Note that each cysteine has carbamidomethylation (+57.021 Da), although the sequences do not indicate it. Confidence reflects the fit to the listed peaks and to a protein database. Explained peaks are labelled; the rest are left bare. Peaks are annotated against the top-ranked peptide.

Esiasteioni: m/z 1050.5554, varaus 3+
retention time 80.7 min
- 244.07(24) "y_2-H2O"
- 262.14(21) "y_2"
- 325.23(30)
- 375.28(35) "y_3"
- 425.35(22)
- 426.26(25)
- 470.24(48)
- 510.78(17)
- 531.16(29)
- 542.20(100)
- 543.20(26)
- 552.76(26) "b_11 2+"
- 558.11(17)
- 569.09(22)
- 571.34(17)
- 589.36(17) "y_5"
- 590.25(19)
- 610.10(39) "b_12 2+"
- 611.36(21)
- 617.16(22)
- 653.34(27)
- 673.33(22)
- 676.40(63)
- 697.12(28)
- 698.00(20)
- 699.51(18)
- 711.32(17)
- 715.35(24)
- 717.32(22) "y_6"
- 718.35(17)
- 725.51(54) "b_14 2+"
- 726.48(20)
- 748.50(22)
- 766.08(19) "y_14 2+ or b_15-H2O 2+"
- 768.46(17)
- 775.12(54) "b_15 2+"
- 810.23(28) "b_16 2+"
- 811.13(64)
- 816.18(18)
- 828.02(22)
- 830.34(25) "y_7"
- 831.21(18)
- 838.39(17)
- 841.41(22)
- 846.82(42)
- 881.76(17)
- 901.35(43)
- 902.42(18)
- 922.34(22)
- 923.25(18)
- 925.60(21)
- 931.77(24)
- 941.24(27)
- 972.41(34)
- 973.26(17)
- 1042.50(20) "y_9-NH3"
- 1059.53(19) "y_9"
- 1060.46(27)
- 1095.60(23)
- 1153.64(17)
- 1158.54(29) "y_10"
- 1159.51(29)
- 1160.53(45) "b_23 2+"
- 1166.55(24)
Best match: GGHAAYPHLAEDMVVAASTLVTQLQTIISR, probability 90%
PTMs: none; Calculated monoisotopic mass: 3148.6339 Da; Bond coverage: 12 of 29; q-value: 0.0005; Protein match: N-acetyldiaminopimelate deacetylase (ykuR, O34916); Location: 186-215; Taxon: Bacillus subtilis; Residues the ladder does not order: G1-E11, M13-V14, A17-L20, T22-Q23, T26-I27, S29-R30

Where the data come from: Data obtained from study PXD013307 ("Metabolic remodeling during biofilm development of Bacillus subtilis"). Organism: Bacillus subtilis subsp. subtilis NCIB 3610 = ATCC 6051 = DSM 10. Sample details: strain: NCIB 3610; material: pellicle biofilm cells; time: 28 h. Enzymatic digestion was performed using trypsin. Peptide fragmentation: HCD. MS2 resolution: low (0.5 m/z tolerance).